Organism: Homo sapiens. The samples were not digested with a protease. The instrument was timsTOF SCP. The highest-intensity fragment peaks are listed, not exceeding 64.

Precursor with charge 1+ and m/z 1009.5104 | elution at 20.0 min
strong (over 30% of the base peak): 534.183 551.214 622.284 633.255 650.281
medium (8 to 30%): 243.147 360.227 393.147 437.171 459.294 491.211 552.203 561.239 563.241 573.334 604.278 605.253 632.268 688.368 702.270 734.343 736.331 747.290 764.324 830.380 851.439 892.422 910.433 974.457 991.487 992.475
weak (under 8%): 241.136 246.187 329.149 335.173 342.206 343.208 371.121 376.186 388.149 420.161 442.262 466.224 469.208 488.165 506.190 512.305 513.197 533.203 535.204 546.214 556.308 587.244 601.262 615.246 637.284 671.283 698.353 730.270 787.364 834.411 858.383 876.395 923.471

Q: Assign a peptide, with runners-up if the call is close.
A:
  SAYDNVNKV (secure)

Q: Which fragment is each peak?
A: 246.187 is y2, 360.227 is y3, 459.294 is y4, 573.334 is y5, 688.368 is y6, 851.439 is y7, 437.171 is b4, 551.214 is b5, 650.281 is b6, 764.324 is b7, 892.422 is b8, 442.262 is y4-NH3, 556.308 is y5-NH3, 834.411 is y7-NH3, 533.203 is b5-H2O, 534.183 is b5-NH3, 632.268 is b6-H2O, 633.255 is b6-NH3, 747.290 is b7-NH3, 622.284 is a6, 736.331 is a7, 991.487 is precursor-H2O, 992.475 is precursor-NH3, 243.147 is NK internal, 329.149 is DNV internal, 393.147 is YDN internal

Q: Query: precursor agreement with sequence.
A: Theoretical m/z 1009.4949; mass error +15.4 ppm.

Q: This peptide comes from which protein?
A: Mitogen-activated protein kinase 1 (MAPK1, P28482), residues 41 to 49.